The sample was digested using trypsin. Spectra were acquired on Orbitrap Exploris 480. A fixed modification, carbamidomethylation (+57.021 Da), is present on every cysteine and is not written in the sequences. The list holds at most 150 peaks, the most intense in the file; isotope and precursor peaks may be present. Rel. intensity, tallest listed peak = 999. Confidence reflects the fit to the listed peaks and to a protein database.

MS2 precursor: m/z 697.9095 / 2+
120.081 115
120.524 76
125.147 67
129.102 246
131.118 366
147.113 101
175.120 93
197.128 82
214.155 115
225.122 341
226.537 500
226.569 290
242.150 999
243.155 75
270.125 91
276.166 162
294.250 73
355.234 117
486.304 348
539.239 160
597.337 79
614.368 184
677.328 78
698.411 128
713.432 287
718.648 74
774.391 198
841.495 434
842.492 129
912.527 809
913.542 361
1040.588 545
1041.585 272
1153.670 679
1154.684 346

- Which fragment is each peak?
  y1 +R (175.120), y2 +T (276.166), y4 +PI (486.304), y5 +Q (614.368), y6 +V (713.432), y7 +Q (841.495), y8 +A (912.527), y9 +Q (1040.588), y10 +L (1153.670), b2 +LQ (242.150), b3 +L (355.234), y5-NH3 (597.337), b2-NH3 (225.122), a2 (214.155), b2 M+1 (243.155), y7 M+1 (842.492), y9 M+1 (1041.585)

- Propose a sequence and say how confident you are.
  - LQLQAQVQPITR | 0.99